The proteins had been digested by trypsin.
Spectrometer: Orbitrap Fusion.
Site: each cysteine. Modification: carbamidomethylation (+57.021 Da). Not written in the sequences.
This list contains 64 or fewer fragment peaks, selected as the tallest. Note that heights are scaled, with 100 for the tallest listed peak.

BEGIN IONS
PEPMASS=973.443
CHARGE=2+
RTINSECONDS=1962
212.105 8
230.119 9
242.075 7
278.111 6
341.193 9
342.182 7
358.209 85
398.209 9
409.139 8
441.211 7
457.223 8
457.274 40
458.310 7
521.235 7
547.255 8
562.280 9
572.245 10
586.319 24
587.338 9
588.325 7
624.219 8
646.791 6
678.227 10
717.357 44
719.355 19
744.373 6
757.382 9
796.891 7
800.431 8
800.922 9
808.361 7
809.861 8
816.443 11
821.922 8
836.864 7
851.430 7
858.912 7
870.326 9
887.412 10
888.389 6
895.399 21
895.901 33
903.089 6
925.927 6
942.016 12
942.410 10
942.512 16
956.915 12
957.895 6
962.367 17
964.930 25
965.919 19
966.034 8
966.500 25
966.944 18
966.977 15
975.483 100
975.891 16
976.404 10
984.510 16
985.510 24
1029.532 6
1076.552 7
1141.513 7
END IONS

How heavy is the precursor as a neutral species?
With 1.00728 as the proton mass, (m/z − 1.00728) × 2 = 1944.871 Da.

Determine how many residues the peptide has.
It contains 17 residues.

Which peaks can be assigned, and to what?
358.209 y3
457.223 b4
457.274 y4
572.245 b5
586.319 y5
717.357 y6
816.443 y7
895.399 y15^2
895.901 y15^2 M+1
962.367 b8
964.930 p-NH3^2
966.500 y9-H2O
984.510 y9

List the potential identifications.
GVWNDM(+15.99)NEPAVMEVPNK
Reliability: firm

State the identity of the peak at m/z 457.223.
Identity of m/z 457.223: b4 - the first 4 residues (GVWN), charge 1+.

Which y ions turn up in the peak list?
y3, y4, y5, y6, y7, y9 and y15.

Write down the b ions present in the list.
b4, b5 and b8.

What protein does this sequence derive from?
Alpha-glucosidase (NU08_2370, A0A444VZ18, Flavobacterium anhuiense), residues 401 to 417; the same sequence is also encoded elsewhere (other genes: 2).